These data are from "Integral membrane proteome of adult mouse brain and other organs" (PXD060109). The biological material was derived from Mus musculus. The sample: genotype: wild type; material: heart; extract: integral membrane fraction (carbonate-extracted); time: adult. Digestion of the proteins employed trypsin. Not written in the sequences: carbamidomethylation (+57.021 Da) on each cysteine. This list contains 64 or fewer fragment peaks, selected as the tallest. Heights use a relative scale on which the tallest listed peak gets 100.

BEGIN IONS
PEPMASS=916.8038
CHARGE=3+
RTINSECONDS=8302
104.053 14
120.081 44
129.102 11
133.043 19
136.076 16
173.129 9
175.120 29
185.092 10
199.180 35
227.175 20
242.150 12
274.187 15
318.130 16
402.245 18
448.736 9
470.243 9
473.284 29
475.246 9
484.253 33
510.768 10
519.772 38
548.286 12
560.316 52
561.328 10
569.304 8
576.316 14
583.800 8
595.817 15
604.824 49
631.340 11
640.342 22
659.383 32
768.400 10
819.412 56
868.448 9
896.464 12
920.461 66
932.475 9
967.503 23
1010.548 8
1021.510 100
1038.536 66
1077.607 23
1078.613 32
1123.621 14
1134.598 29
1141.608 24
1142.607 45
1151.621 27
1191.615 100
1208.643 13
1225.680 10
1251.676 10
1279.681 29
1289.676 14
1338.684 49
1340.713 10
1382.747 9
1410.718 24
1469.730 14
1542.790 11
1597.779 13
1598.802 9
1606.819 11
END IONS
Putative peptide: VGRYTFTAAAIGAMFGLTTCVSAQVR - 0.99
Molecular formula: C121H194N34O35S2
Mass error: +0.3 ppm
Matched intensity: 76%
Neutral mass: 2747.390 Da
Residues the ladder does not order: V1-A8
Peak identities: y1+ = 175.120; y2+ = 274.187; y3+ = 402.245; y4+ = 473.284; y5+ = 560.316; y6+ = 659.383; y7+ = 819.412; y8+ = 920.461; y9+ = 1021.510; y10+ = 1134.598; y11+ = 1191.615; y12+ = 1338.684; y13+ = 1469.730; y15+ = 1597.779; b8+ = 896.464; b8++ = 448.736; b9+ = 967.503; b9++ = 484.253; b10+ = 1038.536; b10++ = 519.772; b11+ = 1151.621; b11++ = 576.316; b12+ = 1208.643; b12++ = 604.824; b13+ = 1279.681; b13++ = 640.342; b14+ = 1410.718; b9-H2O++ = 475.246; b10-H2O++ = 510.768; b12-H2O++ = 595.817; b13-H2O++ = 631.340; a2+ = 129.102; a10+ = 1010.548; a11+ = 1123.621; a13+ = 1251.676; internal-AIG = 242.150; imm M = 104.053; imm F = 120.081; imm C(cam) = 133.043; imm Y = 136.076